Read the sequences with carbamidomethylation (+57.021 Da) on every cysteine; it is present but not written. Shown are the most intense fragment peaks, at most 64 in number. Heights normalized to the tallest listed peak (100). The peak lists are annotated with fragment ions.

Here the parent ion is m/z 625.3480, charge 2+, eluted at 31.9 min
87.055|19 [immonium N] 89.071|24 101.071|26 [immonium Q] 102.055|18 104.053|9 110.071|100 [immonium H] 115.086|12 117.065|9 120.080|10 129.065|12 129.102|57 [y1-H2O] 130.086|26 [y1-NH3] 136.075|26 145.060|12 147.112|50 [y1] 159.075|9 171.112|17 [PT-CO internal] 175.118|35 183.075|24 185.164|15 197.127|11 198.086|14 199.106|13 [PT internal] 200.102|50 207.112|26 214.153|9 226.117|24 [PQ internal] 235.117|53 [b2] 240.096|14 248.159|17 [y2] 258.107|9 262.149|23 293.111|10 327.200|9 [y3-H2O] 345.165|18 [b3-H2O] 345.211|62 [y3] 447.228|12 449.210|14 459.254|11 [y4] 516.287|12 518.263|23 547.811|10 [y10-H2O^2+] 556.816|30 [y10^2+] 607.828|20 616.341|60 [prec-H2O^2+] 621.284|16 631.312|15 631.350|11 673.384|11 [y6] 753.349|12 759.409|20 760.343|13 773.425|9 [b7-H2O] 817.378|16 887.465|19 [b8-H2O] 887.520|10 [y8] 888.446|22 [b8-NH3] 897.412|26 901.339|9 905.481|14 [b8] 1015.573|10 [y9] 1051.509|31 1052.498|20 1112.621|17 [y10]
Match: HPQTITLNPTK - 0.99
Modified residues: none | Formula: C55H92N16O17 | Precursor mass error: -1.0 ppm | Explained intensity: 52% | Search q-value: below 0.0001 | Source protein: Complement C3-like (LOC115582832, A0A671XQY0) | Protein positions: 931-941 | Taxon: Sparus aurata | Measured neutral mass: 1248.681 Da

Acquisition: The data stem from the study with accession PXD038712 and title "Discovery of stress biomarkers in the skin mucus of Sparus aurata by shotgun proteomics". Species of origin: Sparus aurata. Conditions of this sample: material: skin mucus; treatment: hypoxia. For digestion, trypsin was used. Data acquired on Q Exactive.